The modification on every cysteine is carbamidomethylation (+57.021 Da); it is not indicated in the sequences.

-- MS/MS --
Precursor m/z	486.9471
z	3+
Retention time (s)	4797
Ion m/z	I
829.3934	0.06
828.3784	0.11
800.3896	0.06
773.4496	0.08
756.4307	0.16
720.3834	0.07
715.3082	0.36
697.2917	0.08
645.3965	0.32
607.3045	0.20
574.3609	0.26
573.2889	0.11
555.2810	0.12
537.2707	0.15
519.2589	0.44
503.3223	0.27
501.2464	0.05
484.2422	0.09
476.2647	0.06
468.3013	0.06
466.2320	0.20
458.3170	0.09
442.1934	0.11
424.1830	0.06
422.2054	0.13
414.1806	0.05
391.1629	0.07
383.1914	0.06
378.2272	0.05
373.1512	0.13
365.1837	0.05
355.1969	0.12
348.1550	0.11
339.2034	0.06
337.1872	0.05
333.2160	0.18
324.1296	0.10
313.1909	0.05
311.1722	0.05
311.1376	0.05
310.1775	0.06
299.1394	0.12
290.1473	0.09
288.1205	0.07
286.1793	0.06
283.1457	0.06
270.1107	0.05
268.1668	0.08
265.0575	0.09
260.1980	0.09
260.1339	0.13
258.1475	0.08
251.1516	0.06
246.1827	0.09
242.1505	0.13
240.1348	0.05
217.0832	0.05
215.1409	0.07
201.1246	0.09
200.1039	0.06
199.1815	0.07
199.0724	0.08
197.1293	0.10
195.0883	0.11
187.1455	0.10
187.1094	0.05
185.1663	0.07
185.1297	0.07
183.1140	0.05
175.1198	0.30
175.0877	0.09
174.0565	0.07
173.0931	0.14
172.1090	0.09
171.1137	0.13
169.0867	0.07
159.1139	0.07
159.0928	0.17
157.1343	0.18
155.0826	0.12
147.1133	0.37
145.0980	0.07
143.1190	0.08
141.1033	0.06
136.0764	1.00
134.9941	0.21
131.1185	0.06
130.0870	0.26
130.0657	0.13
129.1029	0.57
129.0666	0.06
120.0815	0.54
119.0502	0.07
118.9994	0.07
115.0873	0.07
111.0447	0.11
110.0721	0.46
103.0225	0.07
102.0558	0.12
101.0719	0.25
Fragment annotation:
147.1133 → y1
246.1827 → y2
333.2160 → y3
503.3223 → y5
574.3609 → y6
645.3965 → y7
773.4496 → y8
217.0832 → b2
288.1205 → b3
573.2889 → b6
129.1029 → y1-H2O
130.0870 → y1-NH3
215.1409 → y4-NH3^2+
756.4307 → y8-NH3
378.2272 → y8-H2O^2+
199.0724 → b2-H2O
270.1107 → b3-H2O
383.1914 → b4-H2O
484.2422 → b5-H2O
555.2810 → b6-H2O
102.0558 → a1
200.1039 → int(AAG)
240.1348 → int(GLS-H2O)
242.1505 → int(AGL)
258.1475 → int(GLS)
268.1668 → int(AIT-H2O)
286.1793 → int(AIT)
313.1909 → int(ALQ)
101.0719 → Imm-Q
Putative peptide: ESAITALQAAGLSVK 99%
Modified residues: none | Calculated mass: 1457.8090 Da | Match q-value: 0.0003 | Protein match: Small ribosomal subunit protein uS11 (rpsK, Q1Q170) | Position in protein: 90-104 | Neutral mass: 1457.819 Da | Order taken from the database: E1-S2, I4-A6, G11-L12

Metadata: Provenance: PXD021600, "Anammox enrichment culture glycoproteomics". Species listed for the study: Candidatus Kuenenia stuttgartensis and Candidatus Brocadia sapporoensis. The enzyme used for digestion was trypsin. Peptides were fragmented with HCD and the spectra were recorded on Q Exactive.